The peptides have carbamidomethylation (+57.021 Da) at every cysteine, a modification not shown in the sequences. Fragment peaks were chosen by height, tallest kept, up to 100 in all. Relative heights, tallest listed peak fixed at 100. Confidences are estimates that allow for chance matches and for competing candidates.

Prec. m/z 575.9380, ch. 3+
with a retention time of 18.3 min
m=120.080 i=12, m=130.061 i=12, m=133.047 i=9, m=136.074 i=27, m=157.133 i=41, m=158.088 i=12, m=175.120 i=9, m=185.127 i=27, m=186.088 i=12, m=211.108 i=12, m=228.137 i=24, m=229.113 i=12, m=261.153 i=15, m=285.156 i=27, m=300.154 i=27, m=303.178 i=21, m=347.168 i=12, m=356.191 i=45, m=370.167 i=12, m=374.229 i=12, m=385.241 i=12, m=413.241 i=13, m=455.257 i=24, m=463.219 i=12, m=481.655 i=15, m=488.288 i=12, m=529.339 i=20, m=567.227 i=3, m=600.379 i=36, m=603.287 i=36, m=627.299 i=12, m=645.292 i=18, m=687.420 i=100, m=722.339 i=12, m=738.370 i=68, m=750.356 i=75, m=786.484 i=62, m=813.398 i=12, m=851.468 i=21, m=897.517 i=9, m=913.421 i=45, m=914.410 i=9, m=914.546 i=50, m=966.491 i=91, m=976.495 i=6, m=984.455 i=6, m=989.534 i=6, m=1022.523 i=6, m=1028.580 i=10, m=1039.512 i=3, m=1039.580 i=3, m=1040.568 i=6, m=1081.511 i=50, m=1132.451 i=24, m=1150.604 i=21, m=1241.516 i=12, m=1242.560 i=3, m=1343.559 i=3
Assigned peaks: 175.120 = y1 | 303.178 = y2 | 603.287 = y5 | 750.356 = y6 | 913.421 = y7 | 984.455 = y8 | 1081.511 = y9 | 186.088 = b2 | 285.156 = b3 | 813.398 = b8 | 627.299 = b6-H2O | 120.080 = imm F | 136.074 = imm Y
Sequence: NAVVTCPAYFNDAQR
Estimated confidence: confident
Modified residues: only the fixed ones
Precursor error: -1.1 ppm
Matched intensity: 26%
Order not fixed by the main ion series: N1-A2, V4-C6, N11-A13
Probably mixed in: ALDLYSGGINK (2+, m/z 575.81): 185.127 = b2 | 300.154 = b3 | 413.241 = b4 | 488.288 = y5 | 851.468 = y8 | 966.491 = y9

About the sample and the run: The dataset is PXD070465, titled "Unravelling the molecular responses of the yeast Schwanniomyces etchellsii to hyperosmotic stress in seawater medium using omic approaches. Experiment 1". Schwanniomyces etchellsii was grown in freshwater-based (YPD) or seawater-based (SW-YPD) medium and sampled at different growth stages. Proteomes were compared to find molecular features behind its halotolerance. Conditions of this sample: organism: Schwanniomyces etchellsii; strain: CECT 11406; material: yeast cells. Protease: trypsin. Measurements were performed with TripleTOF 6600+ as the instrument.